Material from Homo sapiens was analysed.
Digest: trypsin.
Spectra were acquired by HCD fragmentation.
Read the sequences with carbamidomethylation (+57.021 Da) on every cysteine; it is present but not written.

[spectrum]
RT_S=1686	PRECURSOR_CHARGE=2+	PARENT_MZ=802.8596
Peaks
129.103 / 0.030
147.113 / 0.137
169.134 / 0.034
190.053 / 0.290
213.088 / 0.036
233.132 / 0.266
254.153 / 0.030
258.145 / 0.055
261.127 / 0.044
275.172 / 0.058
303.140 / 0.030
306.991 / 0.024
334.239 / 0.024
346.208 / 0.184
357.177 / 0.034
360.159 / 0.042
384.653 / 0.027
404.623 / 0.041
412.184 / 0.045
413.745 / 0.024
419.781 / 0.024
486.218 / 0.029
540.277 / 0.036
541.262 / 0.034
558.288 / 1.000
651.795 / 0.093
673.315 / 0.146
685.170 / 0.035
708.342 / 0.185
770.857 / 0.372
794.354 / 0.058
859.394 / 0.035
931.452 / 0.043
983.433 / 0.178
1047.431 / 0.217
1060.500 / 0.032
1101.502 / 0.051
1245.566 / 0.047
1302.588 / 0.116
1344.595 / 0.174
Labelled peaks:
147.11 → y1 +K
275.17 → y2 +Q
346.21 → y3 +A
558.29 → y5 +PD
673.32 → y6 +D
1245.57 → y11
1302.59 → y12 +G
651.80 → y12++
708.34 → y13++ +L
190.05 → b1 +(+42.01)-M(+15.99)
303.14 → b2 +L
360.16 → b3 +G
1047.43 → b9
129.10 → y1-H2O
258.15 → y2-NH3
540.28 → y5-H2O
541.26 → y5-NH3
983.43 → b9-CH4SO
770.86 → precursor-CH4SO++
794.35 → precursor-NH3++
213.09 → DP internal
357.18 → LGGE internal
412.18 → PDAQ internal
Match: (+42.01)-M(+15.99)LGGEEEKDPDAQK, 99%
Mods: acetylation on the N-terminus and oxidation on M1
Molecular formula: C65H105N17O28S
Calculated mass: 1603.7036 Da
Intensity explained: 78%
From protein: Complexin-2 (CPLX2, Q6PUV4)
Species: Homo sapiens
Order not fixed by the main ion series: G4-K8, P10-D11